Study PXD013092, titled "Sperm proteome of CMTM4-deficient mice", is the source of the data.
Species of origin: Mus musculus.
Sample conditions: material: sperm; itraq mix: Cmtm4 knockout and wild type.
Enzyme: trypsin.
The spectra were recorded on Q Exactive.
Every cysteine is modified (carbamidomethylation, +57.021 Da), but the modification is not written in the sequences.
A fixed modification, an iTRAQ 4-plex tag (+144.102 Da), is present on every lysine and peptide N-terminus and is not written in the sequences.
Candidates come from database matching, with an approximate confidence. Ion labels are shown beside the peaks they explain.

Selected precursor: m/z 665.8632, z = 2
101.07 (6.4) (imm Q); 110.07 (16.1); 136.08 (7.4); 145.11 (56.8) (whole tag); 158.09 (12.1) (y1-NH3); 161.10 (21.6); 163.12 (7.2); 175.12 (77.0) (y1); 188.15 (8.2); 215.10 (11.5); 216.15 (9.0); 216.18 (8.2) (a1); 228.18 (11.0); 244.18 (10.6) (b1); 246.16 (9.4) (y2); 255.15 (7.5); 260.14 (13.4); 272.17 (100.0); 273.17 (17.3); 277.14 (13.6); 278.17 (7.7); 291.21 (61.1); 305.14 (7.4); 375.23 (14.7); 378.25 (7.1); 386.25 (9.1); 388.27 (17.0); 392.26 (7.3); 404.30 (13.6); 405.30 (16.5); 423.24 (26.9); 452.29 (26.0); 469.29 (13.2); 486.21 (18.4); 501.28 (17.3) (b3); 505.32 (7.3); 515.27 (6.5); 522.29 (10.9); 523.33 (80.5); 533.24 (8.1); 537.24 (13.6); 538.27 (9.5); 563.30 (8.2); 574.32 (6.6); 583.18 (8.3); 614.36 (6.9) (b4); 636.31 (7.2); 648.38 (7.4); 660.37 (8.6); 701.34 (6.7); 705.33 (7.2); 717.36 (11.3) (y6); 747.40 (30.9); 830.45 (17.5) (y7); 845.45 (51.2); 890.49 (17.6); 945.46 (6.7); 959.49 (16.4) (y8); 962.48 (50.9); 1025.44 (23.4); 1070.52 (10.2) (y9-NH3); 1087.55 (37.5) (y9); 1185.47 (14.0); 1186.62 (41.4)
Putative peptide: VQELQQQSAR (0.99)
Modified residues: only the fixed ones; Precursor error: -0.3 ppm; Intensity explained: 24%; Bonds covered: 6 of 9; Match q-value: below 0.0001; Precursor neutral mass: 1329.712 Da